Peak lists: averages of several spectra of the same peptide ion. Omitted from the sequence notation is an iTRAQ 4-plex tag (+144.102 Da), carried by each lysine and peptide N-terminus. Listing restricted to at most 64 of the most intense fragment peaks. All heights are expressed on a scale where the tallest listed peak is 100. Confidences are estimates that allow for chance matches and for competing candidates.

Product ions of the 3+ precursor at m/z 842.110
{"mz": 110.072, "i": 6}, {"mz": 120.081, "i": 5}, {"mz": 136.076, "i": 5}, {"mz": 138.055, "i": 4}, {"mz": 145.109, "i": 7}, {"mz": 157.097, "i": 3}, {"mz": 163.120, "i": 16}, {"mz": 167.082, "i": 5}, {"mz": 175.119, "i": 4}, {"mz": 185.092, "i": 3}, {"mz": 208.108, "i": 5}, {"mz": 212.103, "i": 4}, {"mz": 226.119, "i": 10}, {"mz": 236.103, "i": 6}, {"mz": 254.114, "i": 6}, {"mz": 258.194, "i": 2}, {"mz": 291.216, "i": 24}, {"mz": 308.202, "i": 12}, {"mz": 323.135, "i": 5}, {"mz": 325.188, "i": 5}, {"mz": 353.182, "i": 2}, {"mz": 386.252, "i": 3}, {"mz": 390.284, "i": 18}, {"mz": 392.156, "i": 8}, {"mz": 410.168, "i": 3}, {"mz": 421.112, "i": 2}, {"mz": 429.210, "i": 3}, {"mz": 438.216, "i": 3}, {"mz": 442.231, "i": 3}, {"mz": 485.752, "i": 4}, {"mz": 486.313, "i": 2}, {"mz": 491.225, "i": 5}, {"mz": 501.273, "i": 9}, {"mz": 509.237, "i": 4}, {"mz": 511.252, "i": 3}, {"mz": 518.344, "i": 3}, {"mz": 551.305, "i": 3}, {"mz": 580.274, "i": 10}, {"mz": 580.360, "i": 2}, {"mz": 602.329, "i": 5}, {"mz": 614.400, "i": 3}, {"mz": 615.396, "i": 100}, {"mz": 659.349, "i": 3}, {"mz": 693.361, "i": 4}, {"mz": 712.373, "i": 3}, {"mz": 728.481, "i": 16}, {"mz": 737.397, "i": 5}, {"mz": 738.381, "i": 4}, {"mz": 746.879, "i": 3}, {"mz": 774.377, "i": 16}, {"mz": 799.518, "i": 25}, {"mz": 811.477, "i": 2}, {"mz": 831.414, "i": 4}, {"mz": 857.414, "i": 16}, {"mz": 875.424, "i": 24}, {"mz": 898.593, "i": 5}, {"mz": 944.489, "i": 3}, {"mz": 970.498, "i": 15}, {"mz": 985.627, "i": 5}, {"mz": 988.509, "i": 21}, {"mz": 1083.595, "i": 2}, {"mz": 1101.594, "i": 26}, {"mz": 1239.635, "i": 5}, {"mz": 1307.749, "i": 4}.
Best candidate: IQDTGDTILSS(ph)PSSVALPQVK (moderate) / IQDTGDTILSSPS(ph)SVALPQVK (very weak) / IQDTGDTILS(ph)SPSSVALPQVK (very weak)
Protein: Glucocorticoid receptor (Nr3c1, P06537)
Protein's organism: Mus musculus
Peak identities (top candidate): 291.216 (y1) | 390.284 (y2) | 518.344 (y3) | 615.396 (y4) | 308.202 (y4++) | 728.481 (y5) | 799.518 (y6) | 898.593 (y7) | 985.627 (y8) | 712.373 (y12++) | 258.194 (b1) | 386.252 (b2) | 602.329 (b4) | 659.349 (b5) | 774.377 (b6) | 875.424 (b7) | 988.509 (b8) | 1101.594 (b9) | 857.414 (b7-H2O) | 970.498 (b8-H2O) | 157.097 (internal PS-CO) | 167.082 (internal PS-H2O) | 185.092 (internal PS) | 226.119 (internal PQ) | 325.188 (internal PQV) | 442.231 (internal PSSVA) | 145.109 (tag ion)

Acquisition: Material from Mus musculus was analysed. Ion dissociation was performed by HCD.